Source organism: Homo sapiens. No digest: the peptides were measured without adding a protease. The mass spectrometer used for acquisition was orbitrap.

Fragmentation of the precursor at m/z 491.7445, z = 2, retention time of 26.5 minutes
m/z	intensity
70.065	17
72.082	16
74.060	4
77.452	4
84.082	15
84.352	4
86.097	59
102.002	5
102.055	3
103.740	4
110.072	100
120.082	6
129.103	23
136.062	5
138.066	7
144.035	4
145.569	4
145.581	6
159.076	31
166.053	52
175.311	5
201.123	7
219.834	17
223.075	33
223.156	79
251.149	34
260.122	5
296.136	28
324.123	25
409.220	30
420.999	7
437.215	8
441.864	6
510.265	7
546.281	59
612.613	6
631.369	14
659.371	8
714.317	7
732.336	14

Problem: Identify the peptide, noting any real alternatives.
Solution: HITGHITGM(+15.99)
How sure: confident
Other contenders: none in contention

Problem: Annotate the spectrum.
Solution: 166.053 y(1), 223.075 y(2), 324.123 y(3), 437.215 y(4), 732.336 y(7), 251.149 b(2), 409.220 b(4), 546.281 b(5), 659.371 b(6), 102.055 y(1)-64, 159.076 y(2)-64, 260.122 y(3)-64, 510.265 y(5)-64, 714.317 y(7)-18, 223.156 a(2), 631.369 a(6), 296.136 internal TGH, 74.060 imm(T), 86.097 imm(L/I), 110.072 imm(H)

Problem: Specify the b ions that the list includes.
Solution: b2, b4, b5 and b6.